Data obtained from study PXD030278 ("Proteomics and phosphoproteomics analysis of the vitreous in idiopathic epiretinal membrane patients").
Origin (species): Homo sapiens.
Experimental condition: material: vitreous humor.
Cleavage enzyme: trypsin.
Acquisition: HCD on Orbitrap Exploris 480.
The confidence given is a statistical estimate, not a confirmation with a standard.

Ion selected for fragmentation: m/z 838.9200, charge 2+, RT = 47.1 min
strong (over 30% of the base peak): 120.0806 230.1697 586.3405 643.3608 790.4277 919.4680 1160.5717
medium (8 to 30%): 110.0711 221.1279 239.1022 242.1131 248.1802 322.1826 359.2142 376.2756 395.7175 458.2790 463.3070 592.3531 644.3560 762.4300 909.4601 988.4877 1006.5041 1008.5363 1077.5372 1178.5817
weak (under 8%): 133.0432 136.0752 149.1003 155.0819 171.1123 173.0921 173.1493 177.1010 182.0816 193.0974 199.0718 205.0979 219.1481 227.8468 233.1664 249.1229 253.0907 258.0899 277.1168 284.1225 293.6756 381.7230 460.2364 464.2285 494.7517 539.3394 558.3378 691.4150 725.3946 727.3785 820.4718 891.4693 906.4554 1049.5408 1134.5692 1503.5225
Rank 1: (tmt)-EVQGFESATFLGY
Confidence: confident
Also possible: none found
Mods: a TMT 6/10/11-plex tag on the N-terminus; Chemical formula: C75[13C]4H114N15[15N]O24; Mass error: -2.5 ppm; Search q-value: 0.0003; Termini: one end was not made by the enzyme
Fragment matches:
120.0806: imm F
643.3608: b4
230.1697: intact tag
919.4680: b6
790.4277: b5
1160.5717: b9-H2O
586.3405: b3
1006.5041: b7
1077.5372: b8
762.4300: a5
458.2790: b2
988.4877: b7-H2O
1178.5817: b9
359.2142: b1
239.1022: y2
221.1279: int TF-CO
182.0816: y1
249.1229: int TF
1049.5408: a8
277.1168: int FE
136.0752: imm Y
171.1123: int LG
177.1010: int GF-CO
155.0819: int AT-H2O
173.0921: int AT
558.3378: a3
205.0979: int GF